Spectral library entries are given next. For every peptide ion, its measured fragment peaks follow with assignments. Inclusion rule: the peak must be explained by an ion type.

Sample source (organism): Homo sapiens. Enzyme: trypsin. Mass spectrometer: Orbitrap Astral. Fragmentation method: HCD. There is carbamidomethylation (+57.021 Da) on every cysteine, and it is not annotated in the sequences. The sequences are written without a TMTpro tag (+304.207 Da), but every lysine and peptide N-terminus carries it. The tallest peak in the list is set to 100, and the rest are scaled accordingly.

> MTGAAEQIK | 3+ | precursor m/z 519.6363
201.087 21 internal AE
305.214 22 whole tag
436.253 14 b1
451.318 100 y1
510.803 7 y7 2+
537.310 6 b2
564.408 43 y2
594.324 32 b3
637.365 22 a4
665.359 66 b4
675.439 7 y3-NH3
708.401 14 a5
736.399 58 b5
837.450 5 a6
865.441 19 b6
993.497 18 b7
Estimated confidence: 0.99